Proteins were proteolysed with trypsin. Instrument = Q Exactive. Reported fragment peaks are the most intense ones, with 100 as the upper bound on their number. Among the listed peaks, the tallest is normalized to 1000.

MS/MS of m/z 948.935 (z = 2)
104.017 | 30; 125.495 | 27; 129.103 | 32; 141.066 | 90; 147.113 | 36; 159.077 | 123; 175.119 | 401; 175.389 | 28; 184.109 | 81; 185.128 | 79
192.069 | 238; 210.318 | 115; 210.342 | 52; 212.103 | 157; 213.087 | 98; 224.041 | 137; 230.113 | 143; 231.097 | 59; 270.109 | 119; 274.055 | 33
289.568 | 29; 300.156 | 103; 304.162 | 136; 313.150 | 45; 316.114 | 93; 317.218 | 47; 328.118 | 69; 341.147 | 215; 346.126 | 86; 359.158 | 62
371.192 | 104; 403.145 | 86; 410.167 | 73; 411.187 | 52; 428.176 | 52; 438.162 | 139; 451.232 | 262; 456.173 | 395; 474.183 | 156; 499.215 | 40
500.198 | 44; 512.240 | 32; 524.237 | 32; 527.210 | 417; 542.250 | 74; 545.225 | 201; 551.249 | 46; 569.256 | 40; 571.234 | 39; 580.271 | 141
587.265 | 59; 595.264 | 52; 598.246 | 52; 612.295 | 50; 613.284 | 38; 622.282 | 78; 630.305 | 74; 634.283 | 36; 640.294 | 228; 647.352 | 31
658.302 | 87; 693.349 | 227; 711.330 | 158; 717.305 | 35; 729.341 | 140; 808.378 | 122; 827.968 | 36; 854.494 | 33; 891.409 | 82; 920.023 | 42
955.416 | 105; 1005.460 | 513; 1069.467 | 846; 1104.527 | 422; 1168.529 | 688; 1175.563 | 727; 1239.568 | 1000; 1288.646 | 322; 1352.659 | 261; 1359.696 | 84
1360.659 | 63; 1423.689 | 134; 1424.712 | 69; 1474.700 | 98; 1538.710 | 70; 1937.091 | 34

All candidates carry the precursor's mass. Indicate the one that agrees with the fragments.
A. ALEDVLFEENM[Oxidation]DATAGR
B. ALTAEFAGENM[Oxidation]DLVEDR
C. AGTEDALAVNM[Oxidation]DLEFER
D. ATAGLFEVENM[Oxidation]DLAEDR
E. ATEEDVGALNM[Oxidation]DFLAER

C, that is, AGTEDALAVNM[Oxidation]DLEFER. The counts of b and y ions that match are 2 for A, 2 for B, 19 for C, 1 for D and 2 for E.

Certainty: very strong, 99%
Explained peaks:
* 175.12 = y1
* 304.16 = y2
* 451.23 = y3
* 580.27 = y4
* 693.35 = y5
* 808.38 = y6
* 955.42 = y7
* 1069.47 = y8
* 1168.53 = y9
* 1239.57 = y10
* 1352.66 = y11
* 1423.69 = y12
* 1538.71 = y13
* 230.11 = b3
* 359.16 = b4
* 474.18 = b5
* 545.23 = b6
* 658.30 = b7
* 729.34 = b8
* 1005.46 = y8-CH4SO
* 1104.53 = y9-CH4SO
* 1175.56 = y10-CH4SO
* 1288.65 = y11-CH4SO
* 1359.70 = y12-CH4SO
* 212.10 = b3-H2O
* 341.15 = b4-H2O
* 456.17 = b5-H2O
* 527.21 = b6-H2O
* 640.29 = b7-H2O
* 711.33 = b8-H2O
* 630.31 = a7
* 141.07 = GT-H2O internal
* 159.08 = GT internal
* 185.13 = AL internal
* 213.09 = TE-H2O internal
* 231.10 = TE internal
* 300.16 = DAL internal
* 316.11 = EDA internal
* 346.13 = TED internal
* 371.19 = DALA internal
* 403.15 = GTED internal